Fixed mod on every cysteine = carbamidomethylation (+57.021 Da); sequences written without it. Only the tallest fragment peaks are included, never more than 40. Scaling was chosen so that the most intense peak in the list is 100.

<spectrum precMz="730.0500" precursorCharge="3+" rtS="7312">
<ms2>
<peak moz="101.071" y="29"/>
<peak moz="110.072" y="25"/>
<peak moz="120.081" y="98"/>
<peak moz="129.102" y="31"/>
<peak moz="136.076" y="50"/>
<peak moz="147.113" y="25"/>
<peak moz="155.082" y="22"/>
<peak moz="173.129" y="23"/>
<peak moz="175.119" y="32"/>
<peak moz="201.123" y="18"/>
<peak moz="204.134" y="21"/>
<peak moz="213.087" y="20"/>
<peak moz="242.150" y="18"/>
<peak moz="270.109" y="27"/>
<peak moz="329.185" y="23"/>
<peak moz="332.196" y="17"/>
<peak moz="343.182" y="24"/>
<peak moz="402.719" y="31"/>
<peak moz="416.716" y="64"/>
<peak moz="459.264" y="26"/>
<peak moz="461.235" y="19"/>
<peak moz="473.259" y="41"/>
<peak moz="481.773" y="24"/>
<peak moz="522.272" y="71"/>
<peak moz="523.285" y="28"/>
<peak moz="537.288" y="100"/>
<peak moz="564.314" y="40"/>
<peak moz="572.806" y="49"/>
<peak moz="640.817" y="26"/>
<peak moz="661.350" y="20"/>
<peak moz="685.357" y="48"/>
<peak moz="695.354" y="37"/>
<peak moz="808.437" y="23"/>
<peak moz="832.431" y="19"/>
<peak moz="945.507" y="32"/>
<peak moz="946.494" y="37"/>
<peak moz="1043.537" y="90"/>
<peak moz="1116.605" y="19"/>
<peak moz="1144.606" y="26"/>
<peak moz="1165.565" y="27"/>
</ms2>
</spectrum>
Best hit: FFRPHFLQAPGDLTVQEGK isolated at M+1 (highly likely, 90%)
Modifications: none
Matched intensity: 70%
Protein match: Palladin (PALLD, Q8WX93)
Protein positions: 1132-1150
Protein's organism: Homo sapiens
Neutral mass: 2187.128 Da (M+1 peak)
Order taken from the database: F1-H5, P10-L13, T14-V15, Q16-E17
Matched peaks: 147.113 y1, 204.134 y2, 461.235 y4, 661.350 y6, 1043.537 y10, 522.272 y10²⁺, 685.357 b5, 343.182 b5²⁺, 832.431 b6, 416.716 b6²⁺, 945.507 b7, 473.259 b7²⁺, 537.288 b8²⁺, 1144.606 b9, 572.806 b9²⁺, 129.102 y1-H2O, 1116.605 a9, 155.082 int(PG), 173.129 int(TV-CO), 201.123 int(TV), 242.150 int(LQ), 270.109 int(PGD), 329.185 int(TVQ), 101.071 Imm-Q, 110.072 Imm-H, 120.081 Imm-F

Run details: The sample was taken from Homo sapiens. Sample conditions: material: prostate tissue, FFPE radical prostatectomy; method: Super-SILAC spike-in standard, Q Exactive; extract: whole cell protein extract, FASP digest, SAX fractionation. Digestion of the proteins employed trypsin. Fragmentation technique: HCD.